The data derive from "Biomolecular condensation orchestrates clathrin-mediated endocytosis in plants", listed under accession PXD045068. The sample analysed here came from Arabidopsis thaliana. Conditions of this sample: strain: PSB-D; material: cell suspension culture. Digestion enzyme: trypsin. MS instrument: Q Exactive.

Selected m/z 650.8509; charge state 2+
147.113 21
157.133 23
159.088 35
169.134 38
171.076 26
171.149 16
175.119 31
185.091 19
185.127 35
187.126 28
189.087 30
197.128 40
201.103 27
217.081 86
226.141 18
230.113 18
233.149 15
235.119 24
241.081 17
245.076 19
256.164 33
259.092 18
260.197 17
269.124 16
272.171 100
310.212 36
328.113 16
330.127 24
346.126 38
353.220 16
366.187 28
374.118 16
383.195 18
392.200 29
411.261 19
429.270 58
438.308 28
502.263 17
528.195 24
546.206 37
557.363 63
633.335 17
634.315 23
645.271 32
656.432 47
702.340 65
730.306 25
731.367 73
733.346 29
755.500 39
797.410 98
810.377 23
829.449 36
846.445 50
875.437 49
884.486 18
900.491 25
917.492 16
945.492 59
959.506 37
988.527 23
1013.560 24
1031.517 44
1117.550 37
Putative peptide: TDEEAVVKPVLT (prob. 0.99)
Formula: C57H97N13O21 | Precursor error: -3.8 ppm | Bonds covered: 7 of 11 | Cleavage: one end was not made by the enzyme | Stretches of unproven order: T1-D2, E4-A5, P9-V10, L11-T12
Fragment annotation:
147.113 21 ?
157.133 23 ?
159.088 35 ?
169.134 38 ?
171.076 26 ?
171.149 16 ?
175.119 31 ?
185.091 19 ?
185.127 35 ?
187.126 28 ?
189.087 30 a2+
197.128 40 ?
201.103 27 ?
217.081 86 b2+
226.141 18 ?
230.113 18 ?
233.149 15 y2+
235.119 24 ?
241.081 17 ?
245.076 19 ?
256.164 33 ?
259.092 18 ?
260.197 17 ?
269.124 16 ?
272.171 100 ?
310.212 36 int PVL
328.113 16 b3-H2O+
330.127 24 int EEA
346.126 38 b3+
353.220 16 ?
366.187 28 ?
374.118 16 int DEE
383.195 18 ?
392.200 29 ?
411.261 19 y4-H2O+
429.270 58 y4+
438.308 28 int KPVL
502.263 17 ?
528.195 24 b5-H2O+
546.206 37 b5+
557.363 63 y5+
633.335 17 ?
634.315 23 ?
645.271 32 b6+
656.432 47 y6+
702.340 65 ?
730.306 25 ?
731.367 73 ?
733.346 29 ?
755.500 39 y7+
797.410 98 ?
810.377 23 ?
829.449 36 ?
846.445 50 ?
875.437 49 ?
884.486 18 ?
900.491 25 ?
917.492 16 ?
945.492 59 ?
959.506 37 ?
988.527 23 ?
1013.560 24 ?
1031.517 44 ?
1117.550 37 ?